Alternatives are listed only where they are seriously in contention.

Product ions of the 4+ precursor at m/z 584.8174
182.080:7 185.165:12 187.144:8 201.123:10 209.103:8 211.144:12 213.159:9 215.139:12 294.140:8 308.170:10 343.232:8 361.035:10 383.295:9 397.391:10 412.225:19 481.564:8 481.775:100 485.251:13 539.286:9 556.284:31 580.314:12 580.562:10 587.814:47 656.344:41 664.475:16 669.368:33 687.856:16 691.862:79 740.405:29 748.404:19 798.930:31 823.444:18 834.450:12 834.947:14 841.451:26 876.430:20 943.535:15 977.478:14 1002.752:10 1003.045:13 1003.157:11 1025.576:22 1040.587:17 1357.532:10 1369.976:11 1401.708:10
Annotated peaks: y(7) 2+ (481.775) | y(8) 2+ (539.286) | y(9) 2+ (587.814) | y(10) 2+ (656.344) | y(11) 2+ (691.862) | y(12) 2+ (748.404) | y(13) 2+ (798.930) | y(14) 2+ (834.450) | b(4) (485.251) | b(5) (556.284) | b(6) (669.368) | b(7) (740.405) | b(8) (841.451) | b(10) (1025.576) | b(13) 2+ (687.856) | b(8)-H2O (823.444) | b(8)-H2O 2+ (412.225) | parent-H2O 4+ (580.314) | parent-NH3 4+ (580.562) | internal TI-CO (187.144) | internal AH (209.103) | internal TI (215.139) | y(14) 2+ iso1 (834.947)
Assignment: QRAEALATIAHPDFREEILR (98%)
PTMs: none
Error: +0.3 ppm
Explained intensity: 70%
Source protein: 4-hydroxybutyrate coenzyme A transferase (cat2, Q8KGD9)
Protein positions: 397-416
Order taken from the database: Q1-E4, F14-R20

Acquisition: The material is from Chlorobaculum tepidum TLS. For digestion, trypsin was used. Fragmentation | HCD.